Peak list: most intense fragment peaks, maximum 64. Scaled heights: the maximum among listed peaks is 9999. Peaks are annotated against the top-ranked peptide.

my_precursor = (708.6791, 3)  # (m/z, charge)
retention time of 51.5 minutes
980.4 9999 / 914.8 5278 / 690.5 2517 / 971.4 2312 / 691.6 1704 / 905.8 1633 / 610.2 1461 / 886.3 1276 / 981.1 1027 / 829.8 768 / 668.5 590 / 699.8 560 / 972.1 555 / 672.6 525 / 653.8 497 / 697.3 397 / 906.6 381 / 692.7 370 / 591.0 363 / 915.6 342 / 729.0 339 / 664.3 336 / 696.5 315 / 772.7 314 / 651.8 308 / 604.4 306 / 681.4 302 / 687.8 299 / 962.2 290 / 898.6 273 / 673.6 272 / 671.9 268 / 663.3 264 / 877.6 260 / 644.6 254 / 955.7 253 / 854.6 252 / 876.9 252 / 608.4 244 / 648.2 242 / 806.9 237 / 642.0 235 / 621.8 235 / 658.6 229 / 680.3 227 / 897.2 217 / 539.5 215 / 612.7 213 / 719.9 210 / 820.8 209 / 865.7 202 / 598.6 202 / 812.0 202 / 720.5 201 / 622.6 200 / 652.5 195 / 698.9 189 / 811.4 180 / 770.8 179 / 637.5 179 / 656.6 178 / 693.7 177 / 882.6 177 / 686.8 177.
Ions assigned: b16++ at 886.3, b17-H2O++ or b17-NH3++ at 905.8, b17++ at 914.8, b18-H2O++ or b18-NH3++ at 971.4, b18++ at 980.4
Assignment: LQPHEFQGGTFTISNLGMF
Probability: 60%

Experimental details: The sample originates from Homo sapiens. The sample: strain: HEK293T; material: cells; treatment: bait: MALAT1-targeting guide RNA; method: CARPID proximity labelling, LC-MS/MS. Protease used: trypsin. Low-resolution MS/MS; allow 0.5 m/z on fragment masses.